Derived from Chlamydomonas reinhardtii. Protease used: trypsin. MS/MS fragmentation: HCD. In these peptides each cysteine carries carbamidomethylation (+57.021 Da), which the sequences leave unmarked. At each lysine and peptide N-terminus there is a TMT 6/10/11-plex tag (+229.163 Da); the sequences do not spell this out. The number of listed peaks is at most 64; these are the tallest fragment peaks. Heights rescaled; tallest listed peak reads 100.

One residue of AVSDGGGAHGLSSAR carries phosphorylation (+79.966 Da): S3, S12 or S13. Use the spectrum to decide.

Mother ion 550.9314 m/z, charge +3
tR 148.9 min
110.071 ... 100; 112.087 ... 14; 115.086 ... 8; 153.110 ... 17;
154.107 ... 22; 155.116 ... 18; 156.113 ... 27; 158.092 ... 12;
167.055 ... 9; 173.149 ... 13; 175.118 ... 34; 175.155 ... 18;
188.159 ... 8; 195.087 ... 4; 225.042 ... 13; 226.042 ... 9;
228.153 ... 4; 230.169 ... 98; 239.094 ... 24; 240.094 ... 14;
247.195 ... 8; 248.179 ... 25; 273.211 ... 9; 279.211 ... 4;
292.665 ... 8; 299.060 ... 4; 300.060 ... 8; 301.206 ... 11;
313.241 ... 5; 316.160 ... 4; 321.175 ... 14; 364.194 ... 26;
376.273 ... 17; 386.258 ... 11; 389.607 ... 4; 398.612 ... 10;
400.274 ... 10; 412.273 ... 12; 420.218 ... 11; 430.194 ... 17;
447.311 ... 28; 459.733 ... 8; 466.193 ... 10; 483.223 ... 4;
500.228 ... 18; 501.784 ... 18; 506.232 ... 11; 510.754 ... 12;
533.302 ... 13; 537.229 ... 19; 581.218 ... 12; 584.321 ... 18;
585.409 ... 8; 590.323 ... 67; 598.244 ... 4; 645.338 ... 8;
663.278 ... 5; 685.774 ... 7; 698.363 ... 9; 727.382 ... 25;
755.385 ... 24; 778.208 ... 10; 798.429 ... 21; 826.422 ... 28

Assigned site S3: AVS[Phospho]DGGGAHGLSSAR. Take y7++ at 364.194, y6 at 590.323 and y7 at 727.382: this evidence fits S3 and not S12. The site that agrees with y7++ at 364.194, y6 at 590.323 and y7 at 727.382 is S3 and not S13.

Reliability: 99%
Peak annotations:
110.07 → imm H
112.09 → imm R-NH3
158.09 → y1-NH3
175.12 → y1
195.09 → int(HG)
230.17 → intact tag
273.21 → a1
301.21 → b1
316.16 → y3-NH3
364.19 → y7++
400.27 → b2
420.22 → y4
510.75 → b10-H3PO4++
533.30 → y5
584.32 → b4-H3PO4
590.32 → y6
698.36 → b6-H3PO4
727.38 → y7
755.39 → b7-H3PO4
826.42 → b8-H3PO4